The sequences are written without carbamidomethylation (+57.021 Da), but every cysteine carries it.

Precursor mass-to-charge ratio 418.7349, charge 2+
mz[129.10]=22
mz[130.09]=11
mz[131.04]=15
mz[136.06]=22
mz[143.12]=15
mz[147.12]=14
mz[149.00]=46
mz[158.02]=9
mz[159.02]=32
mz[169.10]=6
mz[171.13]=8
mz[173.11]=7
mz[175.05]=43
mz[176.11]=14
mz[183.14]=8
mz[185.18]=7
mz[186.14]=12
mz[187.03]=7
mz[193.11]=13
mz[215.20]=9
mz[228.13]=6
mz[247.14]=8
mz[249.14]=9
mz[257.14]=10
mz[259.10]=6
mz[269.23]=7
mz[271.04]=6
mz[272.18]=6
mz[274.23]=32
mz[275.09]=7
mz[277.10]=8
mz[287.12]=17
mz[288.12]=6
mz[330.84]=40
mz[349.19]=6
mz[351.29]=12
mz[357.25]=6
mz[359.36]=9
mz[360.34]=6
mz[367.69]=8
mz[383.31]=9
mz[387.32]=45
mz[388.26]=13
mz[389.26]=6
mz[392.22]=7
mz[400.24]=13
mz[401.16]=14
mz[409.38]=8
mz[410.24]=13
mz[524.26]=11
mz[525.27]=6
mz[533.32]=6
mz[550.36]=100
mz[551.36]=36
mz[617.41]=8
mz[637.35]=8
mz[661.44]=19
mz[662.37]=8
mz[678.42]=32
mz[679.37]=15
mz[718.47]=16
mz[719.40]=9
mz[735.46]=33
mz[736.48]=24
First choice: TGQYIVR - 99%
Mods: none | Theoretical neutral mass: 835.4552 Da | Bonds covered: 6 of 6 | Precursor neutral mass: 835.455 Da
Peak annotations:
y1+ 175.05
y2+ 274.23
y3+ 387.32
y4+ 550.36
y5+ 678.42
y6+ 735.46
b2+ 159.02
b3+ 287.12
b6+ 662.37
y2-NH3+ 257.14
y4-NH3+ 533.32
b3-H2O+ 269.23
a2+ 131.04
a3+ 259.10
Y immonium 136.06
y3+ M+1 388.26
y4+ M+1 551.36
y5+ M+1 679.37

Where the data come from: The protease used was trypsin. Setup: Orbitrap Fusion, HCD. Fragment masses are of low resolution, good to about 0.5 m/z.